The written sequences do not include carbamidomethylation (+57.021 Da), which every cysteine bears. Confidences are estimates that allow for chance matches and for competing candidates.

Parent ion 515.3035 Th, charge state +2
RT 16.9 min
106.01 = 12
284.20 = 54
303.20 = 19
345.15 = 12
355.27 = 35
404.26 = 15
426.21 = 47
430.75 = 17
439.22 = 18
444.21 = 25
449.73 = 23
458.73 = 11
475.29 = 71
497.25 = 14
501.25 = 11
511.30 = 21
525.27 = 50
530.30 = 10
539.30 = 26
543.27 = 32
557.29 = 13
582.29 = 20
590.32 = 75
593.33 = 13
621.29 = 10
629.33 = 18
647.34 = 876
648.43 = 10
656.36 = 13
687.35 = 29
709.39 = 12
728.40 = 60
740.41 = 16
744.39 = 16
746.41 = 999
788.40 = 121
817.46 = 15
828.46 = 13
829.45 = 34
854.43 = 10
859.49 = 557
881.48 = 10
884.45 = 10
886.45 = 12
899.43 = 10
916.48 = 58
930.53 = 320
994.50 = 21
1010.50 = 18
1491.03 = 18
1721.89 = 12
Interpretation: VAIVGDATVGK [99%]
Modifications: none
Chemical formula: C45H80N12O15
Monoisotopic mass: 1028.5866 Da
Error: +5.7 ppm
Matched intensity: 77%
Bond coverage: 8 of 10
Neutral mass: 1028.592 Da
Order taken from the database: V9-K11
What each peak is:
303.20 y3
404.26 y4
475.29 y5
590.32 y6
647.34 y7
746.41 y8
859.49 y9
930.53 y10
629.33 y7-H2O
728.40 y8-H2O
709.39 b8-H2O

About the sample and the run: The sample was taken from Phytophthora nicotianae. The sample: material: zoospore flagella membrane fraction; time: zoospore stage; medium: V8 liquid medium, then 2% water agar for 7 days, zoospores released in water; extract: membrane-enriched (Mem-PER), SDS-PAGE gel band in-gel tryptic digest. Digest: trypsin. The instrument was timsTOF Pro.